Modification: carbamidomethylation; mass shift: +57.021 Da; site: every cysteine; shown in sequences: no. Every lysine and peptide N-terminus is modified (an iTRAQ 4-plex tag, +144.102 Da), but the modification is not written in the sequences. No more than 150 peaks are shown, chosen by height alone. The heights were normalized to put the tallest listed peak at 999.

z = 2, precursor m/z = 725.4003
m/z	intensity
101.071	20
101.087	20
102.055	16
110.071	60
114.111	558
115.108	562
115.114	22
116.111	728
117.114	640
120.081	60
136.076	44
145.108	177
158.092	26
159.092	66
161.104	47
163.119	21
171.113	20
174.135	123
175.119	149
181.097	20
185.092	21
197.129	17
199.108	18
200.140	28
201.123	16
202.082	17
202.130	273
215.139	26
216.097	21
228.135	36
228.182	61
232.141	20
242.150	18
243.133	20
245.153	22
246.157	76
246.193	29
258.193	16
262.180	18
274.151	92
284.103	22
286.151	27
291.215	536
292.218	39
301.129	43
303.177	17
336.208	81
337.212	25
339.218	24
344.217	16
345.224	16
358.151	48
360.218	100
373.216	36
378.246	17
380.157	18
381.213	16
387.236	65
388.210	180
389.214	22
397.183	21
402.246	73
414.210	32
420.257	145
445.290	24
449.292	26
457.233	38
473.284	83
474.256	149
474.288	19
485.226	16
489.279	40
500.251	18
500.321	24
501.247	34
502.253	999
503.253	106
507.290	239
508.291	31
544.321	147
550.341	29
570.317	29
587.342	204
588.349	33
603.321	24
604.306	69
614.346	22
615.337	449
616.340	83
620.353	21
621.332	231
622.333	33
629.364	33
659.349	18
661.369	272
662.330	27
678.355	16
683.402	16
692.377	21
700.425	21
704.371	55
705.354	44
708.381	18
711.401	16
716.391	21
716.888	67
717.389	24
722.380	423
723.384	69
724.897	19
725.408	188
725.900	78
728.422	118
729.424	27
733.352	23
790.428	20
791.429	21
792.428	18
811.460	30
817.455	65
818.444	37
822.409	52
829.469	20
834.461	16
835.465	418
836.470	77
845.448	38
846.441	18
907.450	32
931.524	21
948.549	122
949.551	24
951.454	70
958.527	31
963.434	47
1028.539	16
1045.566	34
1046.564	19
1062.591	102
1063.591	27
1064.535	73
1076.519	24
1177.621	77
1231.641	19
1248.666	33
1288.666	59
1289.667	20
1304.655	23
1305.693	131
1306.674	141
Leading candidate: GWNILTNSEK [confident]
Formula: C59[13C]6H104N16[15N]2O19 | Calculated mass: 1448.7867 Da | Precursor mass error: -0.5 ppm | Source protein: NADH-ubiquinone oxidoreductase 75 kDa subunit, mitochondrial (Ndufs1, Q91VD9) | Protein positions: 99-108 | Organism: Mus musculus | Order not fixed by the main ion series: none
Labelled peaks: 102.055 imm. E, 114.111 reporter ion, 115.108 reporter ion, 115.114 reporter ion, 116.111 reporter ion, 117.114 reporter ion, 145.108 tag ion, 159.092 imm. W, 174.135 a1, 197.129 int LT-18, 200.140 int NI-28, 202.082 int NS, 202.130 b1, 215.139 int LT, 216.097 int TN, 228.135 int NI, 291.215 y1, 292.218 y1 M+1, 301.129 int WN, 360.218 a2, 388.210 b2, 389.214 b2 M+1, 402.246 y2-18, 420.257 y2, 474.256 a3, 485.226 b3-17, 489.279 y3-18, 502.253 b3, 503.253 b3 M+1, 507.290 y3, 508.291 y3 M+1, 587.342 a4, 588.349 a4 M+1, 603.321 y4-18, 604.306 y4-17, 615.337 b4, 616.340 b4 M+1, 621.332 y4, 622.333 y4 M+1, 700.425 a5, 704.371 y5-18, 705.354 y5-17, 711.401 b5-17, 716.391 precursor-18^2, 716.888 precursor-17^2, 717.389 precursor-17^2 M+1, 722.380 y5, 723.384 y5 M+1, 728.422 b5, 729.424 b5 M+1, 811.460 b6-18, 817.455 y6-18, 818.444 y6-17, 829.469 b6, 835.465 y6, 836.470 y6 M+1, 931.524 y7-17, 948.549 y7, 949.551 y7 M+1, 1045.566 y8-17, 1046.564 y8-17 M+1, 1062.591 y8, 1063.591 y8 M+1, 1231.641 y9-17, 1248.666 y9

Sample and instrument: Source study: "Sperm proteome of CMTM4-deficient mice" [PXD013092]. Biological source: Mus musculus. Conditions of this sample: material: sperm; itraq mix: Cmtm4 knockout and wild type. Peptides were generated by digestion with trypsin. Note that the instrument was Q Exactive.